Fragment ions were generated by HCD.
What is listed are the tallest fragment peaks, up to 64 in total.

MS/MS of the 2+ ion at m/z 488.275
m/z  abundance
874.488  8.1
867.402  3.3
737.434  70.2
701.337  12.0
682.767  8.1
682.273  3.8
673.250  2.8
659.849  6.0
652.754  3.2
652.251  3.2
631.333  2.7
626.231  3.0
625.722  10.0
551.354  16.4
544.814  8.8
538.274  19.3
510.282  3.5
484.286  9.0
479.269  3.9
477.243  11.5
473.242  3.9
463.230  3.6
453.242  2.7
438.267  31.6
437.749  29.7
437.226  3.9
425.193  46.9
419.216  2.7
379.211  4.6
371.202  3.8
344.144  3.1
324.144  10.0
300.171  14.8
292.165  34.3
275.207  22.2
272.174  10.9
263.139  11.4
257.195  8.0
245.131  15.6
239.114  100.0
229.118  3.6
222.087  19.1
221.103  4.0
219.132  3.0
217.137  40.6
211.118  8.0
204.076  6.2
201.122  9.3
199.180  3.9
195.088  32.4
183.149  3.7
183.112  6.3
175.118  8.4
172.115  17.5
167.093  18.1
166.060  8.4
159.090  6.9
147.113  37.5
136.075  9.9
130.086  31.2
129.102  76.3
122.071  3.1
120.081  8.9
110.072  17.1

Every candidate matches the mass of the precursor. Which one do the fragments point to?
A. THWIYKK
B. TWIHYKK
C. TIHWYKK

A
The number of matched b and y ions is 11 for A, 7 for B and 7 for C.

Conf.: high
Fragment matches: b(2) (239.11), y(1)-H2O (129.10), y(5) (737.43), b(3) (425.19), y(1) (147.11), int. YK (292.17), y(3) (438.27), y(1)-NH3 (130.09), y(6)^2 (437.75), y(2) (275.21), b(4) (538.27), immonium H (110.07), y(4) (551.35), int. WI (300.17), b(5) (701.34), int. WI-CO (272.17), int. HW (324.14), immonium Y (136.08), y(6) (874.49), y(2)-H2O (257.20), a(2) (211.12), immonium W (159.09), b(2)-H2O (221.10), precursor-H2O^2 (479.27), int. HWI (437.23), int. WIY (463.23), a(4) (510.28)